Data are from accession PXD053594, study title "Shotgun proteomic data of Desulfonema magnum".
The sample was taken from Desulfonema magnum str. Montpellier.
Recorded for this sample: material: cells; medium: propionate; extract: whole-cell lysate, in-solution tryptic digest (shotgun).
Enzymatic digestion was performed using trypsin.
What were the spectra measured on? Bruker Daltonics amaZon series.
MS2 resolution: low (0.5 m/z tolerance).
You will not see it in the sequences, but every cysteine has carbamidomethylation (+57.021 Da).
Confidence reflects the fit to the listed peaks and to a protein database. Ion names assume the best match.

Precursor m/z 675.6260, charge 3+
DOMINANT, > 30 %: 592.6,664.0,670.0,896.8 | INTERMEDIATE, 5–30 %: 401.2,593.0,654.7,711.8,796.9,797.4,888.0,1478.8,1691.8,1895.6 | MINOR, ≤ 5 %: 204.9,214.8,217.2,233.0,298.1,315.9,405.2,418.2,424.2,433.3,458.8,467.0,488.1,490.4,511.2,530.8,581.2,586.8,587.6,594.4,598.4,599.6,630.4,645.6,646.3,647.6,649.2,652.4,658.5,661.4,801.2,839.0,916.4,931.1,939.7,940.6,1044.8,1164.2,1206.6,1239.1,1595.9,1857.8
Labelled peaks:
m/z 801.2: y8
m/z 401.2: y8^2+
m/z 654.7: y13^2+
m/z 711.8: y14^2+
m/z 1478.8: y15
m/z 796.9: y16^2+
m/z 1691.8: y17
m/z 896.8: y18^2+
m/z 598.4: y18^3+
m/z 233.0: b2
m/z 888.0: y18-18^2+
m/z 592.6: y18-18^3+
m/z 670.0: parent-18^3+
Proposed peptides:
#1 MTTVNGLFTSGDGVGCSGHK (confidence 99%)
Modified residues: only the fixed ones | Elemental formula: C83H133N25O30S2 | Intensity explained: 54% | Cleavages seen: 7 of 19 | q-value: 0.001 | Taxon: Desulfonema magnum